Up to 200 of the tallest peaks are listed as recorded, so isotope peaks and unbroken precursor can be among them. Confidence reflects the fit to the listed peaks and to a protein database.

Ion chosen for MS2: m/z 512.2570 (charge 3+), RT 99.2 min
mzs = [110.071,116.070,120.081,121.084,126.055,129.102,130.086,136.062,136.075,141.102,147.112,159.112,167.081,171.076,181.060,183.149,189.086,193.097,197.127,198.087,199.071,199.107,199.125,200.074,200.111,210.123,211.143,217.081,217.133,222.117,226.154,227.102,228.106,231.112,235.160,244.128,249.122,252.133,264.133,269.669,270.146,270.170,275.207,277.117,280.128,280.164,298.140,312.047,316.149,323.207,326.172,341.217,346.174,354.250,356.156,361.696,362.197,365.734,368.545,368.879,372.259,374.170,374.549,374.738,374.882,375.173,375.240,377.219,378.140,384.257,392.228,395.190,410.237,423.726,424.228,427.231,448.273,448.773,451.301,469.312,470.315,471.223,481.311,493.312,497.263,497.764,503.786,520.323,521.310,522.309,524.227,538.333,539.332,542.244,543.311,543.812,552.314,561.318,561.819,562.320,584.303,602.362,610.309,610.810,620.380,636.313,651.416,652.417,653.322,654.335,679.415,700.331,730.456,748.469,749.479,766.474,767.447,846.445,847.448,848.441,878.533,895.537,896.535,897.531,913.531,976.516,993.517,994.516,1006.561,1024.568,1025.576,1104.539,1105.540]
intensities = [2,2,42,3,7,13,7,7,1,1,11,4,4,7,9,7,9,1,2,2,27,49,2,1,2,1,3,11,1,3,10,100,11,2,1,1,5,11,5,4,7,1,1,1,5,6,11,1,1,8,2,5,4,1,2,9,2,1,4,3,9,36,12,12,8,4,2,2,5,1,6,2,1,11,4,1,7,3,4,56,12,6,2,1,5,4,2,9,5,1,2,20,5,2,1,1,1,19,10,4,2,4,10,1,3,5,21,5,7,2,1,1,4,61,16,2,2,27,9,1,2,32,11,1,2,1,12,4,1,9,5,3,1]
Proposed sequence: ESVPEFPLS[Phospho]PPKK (very strong, 99%)
PTMs: phosphorylation on S9
Error: +0.8 ppm
Matched intensity: 78%
Cleavages seen: 9 of 12
Observed mass: 1533.749 Da
Order not fixed by the main ion series: E1-S2, P4-E5, P7-L8
Peak labels: 120.081 = imm. F, 121.084 = imm. F iso1, 129.102 = y1-H2O, 130.086 = y1-NH3, 147.112 = y1, 183.149 = int PL-CO, 189.086 = a2, 197.127 = int VP, 199.071 = b2-H2O, 199.107 = int PE-CO, 200.074 = b2-H2O iso1, 200.111 = int PE-CO iso1, 211.143 = int PL, 217.081 = b2, 226.154 = int PK, 227.102 = int PE, 228.106 = int PE iso1, 235.160 = y4++, 249.122 = int EF-CO, 269.669 = y5-H3PO4++, 270.170 = y5-H3PO4++ iso1, 275.207 = y2, 277.117 = int EF, 298.140 = b3-H2O, 316.149 = b3, 323.207 = int PPK, 326.172 = int VPE, 354.250 = y3-H2O, 372.259 = y3, 374.170 = int PEF, 374.738 = y7-H3PO4++, 375.240 = y7-H3PO4++ iso1, 378.140 = int PLS[Phospho], 395.190 = b4-H2O, 423.726 = y7++, 424.228 = y7++ iso1, 448.273 = y8-H3PO4++, 448.773 = y8-H3PO4++ iso1, 451.301 = y4-H2O, 469.312 = y4, 470.315 = y4 iso1, 471.223 = int PEFP, 497.263 = y8++, 497.764 = y8++ iso1, 538.333 = y5-H3PO4, 539.332 = y5-H3PO4 iso1, 542.244 = b5, 561.318 = y10-H3PO4++, 561.819 = y10-H3PO4++ iso1, 562.320 = y10-H3PO4++ iso2, 584.303 = int PEFPL, 610.309 = y10++, 610.810 = y10++ iso1, 636.313 = y5, 651.416 = y6-H3PO4, 652.417 = y6-H3PO4 iso1, 748.469 = y7-H3PO4, 749.479 = y7-H3PO4 iso1, 846.445 = y7, 847.448 = y7 iso1, 895.537 = y8-H3PO4, 896.535 = y8-H3PO4 iso1, 897.531 = y8-H3PO4 iso2, 993.517 = y8, 994.516 = y8 iso1, 1104.539 = y9-H2O, 1105.540 = y9-H2O iso1

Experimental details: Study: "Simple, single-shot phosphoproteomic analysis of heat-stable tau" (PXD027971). Species listed for the study: Macaca mulatta and Rattus norvegicus. Cleaved with trypsin. Note that the instrument was Q Exactive.